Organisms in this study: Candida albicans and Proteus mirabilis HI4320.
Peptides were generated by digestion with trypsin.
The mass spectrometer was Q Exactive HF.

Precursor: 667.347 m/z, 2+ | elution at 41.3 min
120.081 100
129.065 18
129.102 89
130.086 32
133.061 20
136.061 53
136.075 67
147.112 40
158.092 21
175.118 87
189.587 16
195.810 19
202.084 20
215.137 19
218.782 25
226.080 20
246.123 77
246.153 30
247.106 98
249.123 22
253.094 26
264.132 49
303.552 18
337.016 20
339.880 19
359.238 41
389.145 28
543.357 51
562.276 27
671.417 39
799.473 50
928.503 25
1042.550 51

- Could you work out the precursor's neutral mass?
  1332.679 Da, the result of (m/z minus 1.00728) times 2.

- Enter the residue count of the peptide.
  The peptide has 11 residues.

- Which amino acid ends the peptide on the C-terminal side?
  Residue: arginine (R).

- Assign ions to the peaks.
  y1 +R = 175.118; y2 +A = 246.153; y3 +L = 359.238; y5 +AL = 543.357; y6 +Q = 671.417; y7 +Q = 799.473; y8 +E = 928.503; y9 +N = 1042.550; y1-NH3 = 158.092; b3-NH3 = 389.145; a2 = 264.132; imm. Y = 136.075

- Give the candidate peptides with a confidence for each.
  QYNEQQALLAR
Chance of being right: 99%

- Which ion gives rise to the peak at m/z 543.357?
  The m/z 543.357 peak is y5, meaning the last 5 residues (ALLAR), charge 1+.

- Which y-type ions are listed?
  y1, y2, y3, y5, y6, y7, y8 and y9.

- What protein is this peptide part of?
  Exported peptidase (PMI3180, B4F136, Proteus mirabilis), residues 118 to 128.

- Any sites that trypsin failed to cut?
  None were missed.